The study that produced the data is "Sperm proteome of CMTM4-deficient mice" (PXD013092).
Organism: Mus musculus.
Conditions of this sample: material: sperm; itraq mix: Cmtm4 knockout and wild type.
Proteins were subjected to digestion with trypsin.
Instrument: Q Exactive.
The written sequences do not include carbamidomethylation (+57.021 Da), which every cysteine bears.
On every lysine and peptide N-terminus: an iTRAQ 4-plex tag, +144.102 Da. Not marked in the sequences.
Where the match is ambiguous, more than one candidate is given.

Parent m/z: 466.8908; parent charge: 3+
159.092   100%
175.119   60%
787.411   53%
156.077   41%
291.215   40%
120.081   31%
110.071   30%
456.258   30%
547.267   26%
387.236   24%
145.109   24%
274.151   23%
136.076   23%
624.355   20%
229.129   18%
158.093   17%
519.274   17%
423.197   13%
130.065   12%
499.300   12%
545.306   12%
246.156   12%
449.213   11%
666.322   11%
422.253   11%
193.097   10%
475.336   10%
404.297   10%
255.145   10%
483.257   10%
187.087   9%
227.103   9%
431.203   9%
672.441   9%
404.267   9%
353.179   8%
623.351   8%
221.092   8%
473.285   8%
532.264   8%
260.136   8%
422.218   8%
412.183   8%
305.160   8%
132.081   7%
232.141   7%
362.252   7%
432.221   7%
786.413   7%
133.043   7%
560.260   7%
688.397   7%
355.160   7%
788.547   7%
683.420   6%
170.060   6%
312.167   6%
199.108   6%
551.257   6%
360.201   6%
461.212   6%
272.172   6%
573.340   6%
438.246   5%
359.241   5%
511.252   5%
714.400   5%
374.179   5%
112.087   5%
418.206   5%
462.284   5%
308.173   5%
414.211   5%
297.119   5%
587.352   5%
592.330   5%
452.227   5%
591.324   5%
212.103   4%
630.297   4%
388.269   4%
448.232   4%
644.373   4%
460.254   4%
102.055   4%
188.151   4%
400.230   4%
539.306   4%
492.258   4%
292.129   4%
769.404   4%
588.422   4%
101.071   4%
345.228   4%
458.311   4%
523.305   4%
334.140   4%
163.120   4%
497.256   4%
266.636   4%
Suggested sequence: ELCWPEQGVH [0.99]
Modifications: only the fixed ones
Elemental formula: C59[13C]3H91N16[15N]O18S
Bonds covered: 7 of 9
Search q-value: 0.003
From protein: Ciliary microtubule inner protein 1 (Cimip1, Q9DA42)
Protein positions: 127-136
Precursor neutral mass: 1397.651 Da
Fragment matches: imm(Q) (101.071), imm(E) (102.055), imm(H) (110.071), imm(C(cam)) (133.043), tag ion (145.109), y1+ (156.077), imm(W) (159.092), y4-NH3++ (212.103), a1+ (246.156), y2+ (255.145), b1+ (274.151), y3+ (312.167), internal PEQ (355.160), a2+ (359.241), b2+ (387.236), internal PEQG (412.183), y4-H2O+ (422.218), y4-NH3+ (423.197), precursor-NH3+++ (461.212), internal PEQGV (511.252), a3+ (519.274), b3+ (547.267), y5-H2O+ (551.257), y6+ (666.322)